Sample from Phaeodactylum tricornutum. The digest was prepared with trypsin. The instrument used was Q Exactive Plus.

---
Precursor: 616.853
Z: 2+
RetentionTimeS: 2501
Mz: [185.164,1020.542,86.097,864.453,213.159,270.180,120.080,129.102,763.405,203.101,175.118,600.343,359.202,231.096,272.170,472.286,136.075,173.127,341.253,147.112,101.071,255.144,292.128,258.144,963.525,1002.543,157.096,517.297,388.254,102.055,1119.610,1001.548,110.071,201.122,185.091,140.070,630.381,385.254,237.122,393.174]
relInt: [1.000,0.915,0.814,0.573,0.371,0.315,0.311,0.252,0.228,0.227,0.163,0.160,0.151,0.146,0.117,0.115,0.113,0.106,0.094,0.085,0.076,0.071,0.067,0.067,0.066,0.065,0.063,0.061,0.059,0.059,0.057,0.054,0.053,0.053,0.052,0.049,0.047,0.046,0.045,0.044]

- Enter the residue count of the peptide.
  Residues: 11.

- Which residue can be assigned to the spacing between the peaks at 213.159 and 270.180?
  Subtraction gives 57.021, which matches the residue mass of glycine (G) (57.021).

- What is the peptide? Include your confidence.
  LVGVTYQISPR
Conf.: 99%

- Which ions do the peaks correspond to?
  86.10 → Imm-L/I
101.07 → Imm-Q
129.10 → internal VG-CO
136.08 → Imm-Y
157.10 → internal VG
173.13 → internal VT-CO
175.12 → y1+
185.09 → internal SP
185.16 → a2+
201.12 → internal VT
213.16 → b2+
255.14 → y2-NH3+
258.14 → internal GVT
270.18 → b3+
272.17 → y2+
292.13 → internal YQ
359.20 → y3+
393.17 → internal TYQ
472.29 → y4+
600.34 → y5+
763.41 → y6+
864.45 → y7+
963.53 → y8+
1020.54 → y9+
1119.61 → y10+

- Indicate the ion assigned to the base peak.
  You are looking at a2+ at m/z 185.164, which corresponds to the first 2 residues (LV), charge 1+, minus CO.

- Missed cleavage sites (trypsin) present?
  Zero.

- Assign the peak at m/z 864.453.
  At m/z 864.453 the ion is y7+, which denotes the last 7 residues (TYQISPR), charge 1+.

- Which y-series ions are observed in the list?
  y1, y2, y3, y4, y5, y6, y7, y8, y9 and y10.